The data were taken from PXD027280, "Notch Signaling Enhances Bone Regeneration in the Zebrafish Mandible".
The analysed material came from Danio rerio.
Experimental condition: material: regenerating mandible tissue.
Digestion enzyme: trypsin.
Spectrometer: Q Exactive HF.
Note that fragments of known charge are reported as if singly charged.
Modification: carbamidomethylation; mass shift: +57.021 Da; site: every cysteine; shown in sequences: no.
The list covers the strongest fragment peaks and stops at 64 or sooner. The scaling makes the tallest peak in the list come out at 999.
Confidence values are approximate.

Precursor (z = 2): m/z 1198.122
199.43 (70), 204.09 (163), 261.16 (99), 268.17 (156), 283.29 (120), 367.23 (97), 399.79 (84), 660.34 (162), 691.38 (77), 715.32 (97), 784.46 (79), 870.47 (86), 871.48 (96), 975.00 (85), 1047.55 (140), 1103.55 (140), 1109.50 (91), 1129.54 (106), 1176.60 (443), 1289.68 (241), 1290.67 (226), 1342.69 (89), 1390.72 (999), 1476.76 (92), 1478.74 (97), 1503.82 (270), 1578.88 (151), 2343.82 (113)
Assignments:
- 261.16: b2
- 691.38: y6
- 1047.55: y9
- 1176.60: y10
- 1289.68: y11
- 1390.72: y12
- 1503.82: y13
Assignment: IFAM[Oxidation]ANDLITIEEQVLCSALK
Match confidence: 90%
Mods: oxidation on M4; Formula: C105H175N25O34S2; Monoisotopic mass: 2394.2175 Da; Share of listed intensity explained: 49%; Backbone bonds with an ion: 7 of 20; From protein: Complement C3a.1 precursor (c3a.1, A0A8M1P7C1); Taxon: Danio rerio; Order not fixed by the main ion series: I1-F2, A3-L8, E13-V15, L16-K21